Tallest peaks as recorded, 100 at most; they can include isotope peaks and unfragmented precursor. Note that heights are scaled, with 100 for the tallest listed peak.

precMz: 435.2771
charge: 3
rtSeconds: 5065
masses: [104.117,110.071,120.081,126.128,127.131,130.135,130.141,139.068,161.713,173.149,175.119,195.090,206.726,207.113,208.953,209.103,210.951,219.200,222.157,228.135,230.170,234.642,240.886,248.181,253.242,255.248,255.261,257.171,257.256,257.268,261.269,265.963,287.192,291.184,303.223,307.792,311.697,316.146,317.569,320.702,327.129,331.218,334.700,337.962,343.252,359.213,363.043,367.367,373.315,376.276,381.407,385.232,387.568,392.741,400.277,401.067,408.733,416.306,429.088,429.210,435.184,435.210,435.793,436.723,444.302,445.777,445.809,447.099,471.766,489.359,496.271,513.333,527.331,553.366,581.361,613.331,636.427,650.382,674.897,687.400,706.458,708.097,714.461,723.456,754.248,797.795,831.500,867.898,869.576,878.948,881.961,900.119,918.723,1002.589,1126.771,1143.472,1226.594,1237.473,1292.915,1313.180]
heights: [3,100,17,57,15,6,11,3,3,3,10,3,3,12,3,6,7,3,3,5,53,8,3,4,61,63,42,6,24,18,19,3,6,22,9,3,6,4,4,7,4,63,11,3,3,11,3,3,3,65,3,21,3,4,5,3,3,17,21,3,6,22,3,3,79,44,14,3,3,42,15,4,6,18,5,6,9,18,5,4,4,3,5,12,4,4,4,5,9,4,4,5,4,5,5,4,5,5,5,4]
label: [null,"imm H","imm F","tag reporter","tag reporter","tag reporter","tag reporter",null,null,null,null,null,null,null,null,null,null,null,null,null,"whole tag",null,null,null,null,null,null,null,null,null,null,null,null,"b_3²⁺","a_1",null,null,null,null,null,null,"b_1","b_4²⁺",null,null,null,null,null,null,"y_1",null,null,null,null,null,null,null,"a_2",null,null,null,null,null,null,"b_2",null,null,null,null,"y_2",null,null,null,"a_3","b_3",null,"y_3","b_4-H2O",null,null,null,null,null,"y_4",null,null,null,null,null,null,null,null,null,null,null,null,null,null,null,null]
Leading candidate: [TMT6plex]-TLHSFIK[TMT6plex], 98%
PTMs: a TMT 6/10/11-plex tag on the N-terminus and a TMT 6/10/11-plex tag on K7 | Precursor mass error: +2.2 ppm | Cleavages seen: 6 of 6 | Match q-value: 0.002

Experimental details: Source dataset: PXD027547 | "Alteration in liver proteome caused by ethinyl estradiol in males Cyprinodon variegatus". Sample species: Cyprinodon variegatus. Sample conditions: run type: fraction series; material: liver; sex: male; TMT mix: 5 ethinyl estradiol 100 ng/L pools and 5 solvent control (DMSO) pools; time: 7 days exposure. Protease for the digest: trypsin. The mass spectrometer used for acquisition was LTQ Orbitrap Elite.